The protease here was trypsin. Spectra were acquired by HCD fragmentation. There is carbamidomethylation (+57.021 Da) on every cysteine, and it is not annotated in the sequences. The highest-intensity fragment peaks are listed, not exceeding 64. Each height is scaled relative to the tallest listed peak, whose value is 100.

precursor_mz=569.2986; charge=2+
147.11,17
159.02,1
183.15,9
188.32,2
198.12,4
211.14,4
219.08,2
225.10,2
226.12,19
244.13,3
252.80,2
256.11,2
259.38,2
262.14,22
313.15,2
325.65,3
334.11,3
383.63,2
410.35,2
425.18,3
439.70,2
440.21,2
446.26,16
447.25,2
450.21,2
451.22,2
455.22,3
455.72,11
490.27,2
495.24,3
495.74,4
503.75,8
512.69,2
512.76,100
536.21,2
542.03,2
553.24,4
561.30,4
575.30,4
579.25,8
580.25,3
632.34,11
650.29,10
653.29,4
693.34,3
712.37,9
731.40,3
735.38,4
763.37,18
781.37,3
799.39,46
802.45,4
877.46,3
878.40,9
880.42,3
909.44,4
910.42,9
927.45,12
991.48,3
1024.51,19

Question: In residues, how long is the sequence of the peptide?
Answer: A total of 10 residues.

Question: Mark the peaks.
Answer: 512.76 [y9^2], 799.39 [y7], 262.14 [y2], 1024.51 [y9], 226.12 [internal-PQ], 763.37 [b7], 147.11 [y1], 446.26 [y4], 927.45 [y8], 455.72 [y8-17^2], 650.29 [internal-PQSHEA], 712.37 [y6], 183.15 [a2], 910.42 [y8-17], 503.75 [y9-18^2], 579.25 [internal-PQSHE], 198.12 [internal-PQ-28], 575.30 [y5], 909.44 [y8-18], 211.14 [b2], 735.38 [a7], 244.13 [y2-18], 991.48 [b9], 455.22 [y8-18^2], 450.21 [internal-PQSH], 313.15 [internal-PQS], 225.10 [internal-SH]

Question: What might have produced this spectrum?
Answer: IPQSHEAIDK (confident, 99%)
Likely also present: ADM[Oxidation]AVAAAGAGSK (2+, m/z 568.27): 334.11 [b3], 561.30 [y7], 632.34 [y8], 731.40 [y9]